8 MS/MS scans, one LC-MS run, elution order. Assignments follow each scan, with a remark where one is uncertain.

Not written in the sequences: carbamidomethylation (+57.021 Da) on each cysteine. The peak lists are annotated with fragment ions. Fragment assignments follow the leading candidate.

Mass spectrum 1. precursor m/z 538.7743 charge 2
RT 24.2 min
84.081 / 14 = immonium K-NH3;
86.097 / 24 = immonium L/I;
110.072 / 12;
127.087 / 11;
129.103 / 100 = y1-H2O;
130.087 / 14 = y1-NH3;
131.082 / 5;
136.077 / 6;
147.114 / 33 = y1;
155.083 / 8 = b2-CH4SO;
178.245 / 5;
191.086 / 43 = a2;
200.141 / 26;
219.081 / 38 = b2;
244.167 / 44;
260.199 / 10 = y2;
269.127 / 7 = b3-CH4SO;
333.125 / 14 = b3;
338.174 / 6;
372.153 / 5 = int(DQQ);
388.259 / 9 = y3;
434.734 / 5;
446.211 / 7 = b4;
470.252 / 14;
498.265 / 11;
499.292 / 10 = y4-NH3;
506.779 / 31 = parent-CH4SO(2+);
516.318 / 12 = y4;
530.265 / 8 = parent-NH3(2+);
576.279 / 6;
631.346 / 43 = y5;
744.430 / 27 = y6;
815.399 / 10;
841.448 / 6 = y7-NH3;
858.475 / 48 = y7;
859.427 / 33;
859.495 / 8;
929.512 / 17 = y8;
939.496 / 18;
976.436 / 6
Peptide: M[Oxidation]ANIDQQIK
How sure: 99%
Modified residues: oxidation on M1
Backbone bonds with an ion: 8 of 8

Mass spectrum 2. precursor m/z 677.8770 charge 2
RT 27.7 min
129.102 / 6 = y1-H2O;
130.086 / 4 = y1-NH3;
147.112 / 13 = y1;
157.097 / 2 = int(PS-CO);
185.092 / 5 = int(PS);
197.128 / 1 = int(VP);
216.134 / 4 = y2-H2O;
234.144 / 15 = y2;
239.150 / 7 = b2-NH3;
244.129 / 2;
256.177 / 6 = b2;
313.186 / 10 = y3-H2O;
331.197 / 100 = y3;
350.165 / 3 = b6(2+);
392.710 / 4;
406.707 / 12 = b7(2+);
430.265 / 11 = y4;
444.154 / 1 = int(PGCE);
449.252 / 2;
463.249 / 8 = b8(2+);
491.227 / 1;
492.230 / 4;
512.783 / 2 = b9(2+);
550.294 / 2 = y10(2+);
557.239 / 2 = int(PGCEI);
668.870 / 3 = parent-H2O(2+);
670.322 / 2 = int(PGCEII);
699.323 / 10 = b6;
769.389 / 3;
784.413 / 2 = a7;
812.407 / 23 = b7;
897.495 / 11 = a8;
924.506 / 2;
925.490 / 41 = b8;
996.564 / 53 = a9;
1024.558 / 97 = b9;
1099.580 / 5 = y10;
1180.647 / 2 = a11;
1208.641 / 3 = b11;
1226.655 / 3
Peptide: VRPGCEIIVPSK
How sure: 99%
Modified residues: only the fixed ones
Backbone bonds with an ion: 7 of 11

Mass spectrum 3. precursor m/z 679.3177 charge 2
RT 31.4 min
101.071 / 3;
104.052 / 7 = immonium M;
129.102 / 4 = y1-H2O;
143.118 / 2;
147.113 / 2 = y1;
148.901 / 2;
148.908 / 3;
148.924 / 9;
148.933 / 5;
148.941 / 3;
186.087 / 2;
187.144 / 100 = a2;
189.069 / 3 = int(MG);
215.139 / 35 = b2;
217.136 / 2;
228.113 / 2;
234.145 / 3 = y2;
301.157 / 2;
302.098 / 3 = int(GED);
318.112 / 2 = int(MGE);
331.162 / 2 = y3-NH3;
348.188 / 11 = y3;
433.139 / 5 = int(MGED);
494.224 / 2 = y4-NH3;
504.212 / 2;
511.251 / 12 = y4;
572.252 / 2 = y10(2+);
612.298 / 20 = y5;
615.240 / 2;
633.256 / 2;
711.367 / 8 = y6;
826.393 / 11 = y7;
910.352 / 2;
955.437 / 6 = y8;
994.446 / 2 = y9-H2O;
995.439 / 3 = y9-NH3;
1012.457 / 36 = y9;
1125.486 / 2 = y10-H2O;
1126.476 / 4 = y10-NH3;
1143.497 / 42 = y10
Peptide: TIMGEDVTYNSK
How sure: 75%

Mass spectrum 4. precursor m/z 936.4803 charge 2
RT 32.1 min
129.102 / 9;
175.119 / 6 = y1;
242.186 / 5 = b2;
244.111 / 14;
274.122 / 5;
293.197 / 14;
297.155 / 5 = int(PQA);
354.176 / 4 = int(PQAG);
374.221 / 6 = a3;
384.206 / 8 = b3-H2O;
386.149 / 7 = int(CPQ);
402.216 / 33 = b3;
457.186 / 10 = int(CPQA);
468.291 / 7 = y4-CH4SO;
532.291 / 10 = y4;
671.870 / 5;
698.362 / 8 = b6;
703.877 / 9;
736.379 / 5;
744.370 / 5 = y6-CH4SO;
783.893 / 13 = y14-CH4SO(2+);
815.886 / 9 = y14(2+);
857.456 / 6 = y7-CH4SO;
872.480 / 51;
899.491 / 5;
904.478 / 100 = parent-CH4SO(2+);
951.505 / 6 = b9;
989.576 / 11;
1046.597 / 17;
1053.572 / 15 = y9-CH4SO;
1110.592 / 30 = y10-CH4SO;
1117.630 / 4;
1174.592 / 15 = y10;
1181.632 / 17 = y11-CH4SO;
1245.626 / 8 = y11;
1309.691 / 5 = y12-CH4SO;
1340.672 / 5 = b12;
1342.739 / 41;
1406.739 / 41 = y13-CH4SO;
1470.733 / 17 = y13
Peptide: KLCPQAGPVLM[Oxidation]EPIM[Oxidation]R
How sure: 90%
Modified residues: oxidation on M11 and oxidation on M15
Backbone bonds with an ion: 7 of 15

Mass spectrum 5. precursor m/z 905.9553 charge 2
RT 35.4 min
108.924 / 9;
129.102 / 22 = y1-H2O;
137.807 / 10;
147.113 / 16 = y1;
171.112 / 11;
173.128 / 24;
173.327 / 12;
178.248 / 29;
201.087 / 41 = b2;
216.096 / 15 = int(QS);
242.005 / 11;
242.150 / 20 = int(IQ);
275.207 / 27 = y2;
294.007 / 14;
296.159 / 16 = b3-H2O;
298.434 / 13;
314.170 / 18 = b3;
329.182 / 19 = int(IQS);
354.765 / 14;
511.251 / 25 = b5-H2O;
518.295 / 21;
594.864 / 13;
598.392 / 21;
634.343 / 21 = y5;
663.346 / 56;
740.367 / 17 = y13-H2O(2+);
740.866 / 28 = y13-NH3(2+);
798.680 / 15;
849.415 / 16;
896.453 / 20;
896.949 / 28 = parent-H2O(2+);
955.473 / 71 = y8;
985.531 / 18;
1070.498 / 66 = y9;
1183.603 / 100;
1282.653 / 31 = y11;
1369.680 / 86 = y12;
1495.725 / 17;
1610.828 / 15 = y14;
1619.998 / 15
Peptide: EAIQSVLDGTYTEEKK
How sure: 99%
Modified residues: none
Backbone bonds with an ion: 9 of 15

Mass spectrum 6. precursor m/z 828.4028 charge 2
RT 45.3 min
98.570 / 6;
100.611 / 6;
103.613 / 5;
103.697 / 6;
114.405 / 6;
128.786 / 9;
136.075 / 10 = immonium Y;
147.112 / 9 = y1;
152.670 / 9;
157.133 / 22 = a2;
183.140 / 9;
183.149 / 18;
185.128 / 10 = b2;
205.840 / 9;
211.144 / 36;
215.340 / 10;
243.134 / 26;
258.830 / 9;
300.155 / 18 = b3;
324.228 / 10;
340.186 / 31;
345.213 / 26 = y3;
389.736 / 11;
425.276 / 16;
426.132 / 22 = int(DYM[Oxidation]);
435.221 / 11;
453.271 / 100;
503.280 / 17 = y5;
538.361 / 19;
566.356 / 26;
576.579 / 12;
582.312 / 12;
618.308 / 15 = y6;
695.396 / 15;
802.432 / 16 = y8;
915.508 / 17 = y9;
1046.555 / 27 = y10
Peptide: AIDYM[Oxidation]MLALDGTPTK
How sure: 95%
Modified residues: oxidation on M5
Backbone bonds with an ion: 9 of 14

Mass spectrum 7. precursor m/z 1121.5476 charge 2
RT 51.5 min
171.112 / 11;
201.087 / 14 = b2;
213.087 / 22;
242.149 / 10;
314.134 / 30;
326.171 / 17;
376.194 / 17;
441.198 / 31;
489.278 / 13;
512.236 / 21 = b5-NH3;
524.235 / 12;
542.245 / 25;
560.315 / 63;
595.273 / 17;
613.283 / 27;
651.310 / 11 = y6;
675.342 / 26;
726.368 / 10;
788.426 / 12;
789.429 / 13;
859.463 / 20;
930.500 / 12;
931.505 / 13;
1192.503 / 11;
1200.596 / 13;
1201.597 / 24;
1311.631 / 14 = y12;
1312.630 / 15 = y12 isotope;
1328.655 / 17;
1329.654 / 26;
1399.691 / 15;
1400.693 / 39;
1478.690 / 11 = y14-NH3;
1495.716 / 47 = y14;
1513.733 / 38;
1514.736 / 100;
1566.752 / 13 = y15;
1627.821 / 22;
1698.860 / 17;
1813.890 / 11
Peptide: AEIQSFAPSNGLTQFFDANGK
How sure: 90%
Modified residues: none
Backbone bonds with an ion: 5 of 20

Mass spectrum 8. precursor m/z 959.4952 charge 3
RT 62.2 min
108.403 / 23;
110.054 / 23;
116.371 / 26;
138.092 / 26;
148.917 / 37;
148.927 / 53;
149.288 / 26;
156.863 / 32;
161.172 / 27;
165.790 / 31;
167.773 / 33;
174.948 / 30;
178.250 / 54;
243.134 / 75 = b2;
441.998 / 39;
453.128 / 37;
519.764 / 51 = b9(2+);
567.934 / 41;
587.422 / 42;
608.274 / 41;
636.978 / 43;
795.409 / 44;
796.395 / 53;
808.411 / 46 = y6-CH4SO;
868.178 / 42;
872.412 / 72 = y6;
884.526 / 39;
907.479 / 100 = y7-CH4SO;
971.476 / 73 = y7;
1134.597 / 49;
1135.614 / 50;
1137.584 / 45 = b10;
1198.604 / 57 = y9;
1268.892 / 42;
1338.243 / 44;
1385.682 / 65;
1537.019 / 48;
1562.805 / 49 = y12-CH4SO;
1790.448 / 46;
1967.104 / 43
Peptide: ELVNKDNPQVIEIWNIVFM[Oxidation]QFQR
How sure: 90%
Modified residues: oxidation on M19
Backbone bonds with an ion: 6 of 22

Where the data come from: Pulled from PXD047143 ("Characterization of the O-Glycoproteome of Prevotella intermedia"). Sample source (organism): Prevotella intermedia ATCC 25611 = DSM 20706. Sample details: strain: ATCC 25611. Protease used: trypsin. MS/MS acquired on Orbitrap Fusion Lumos.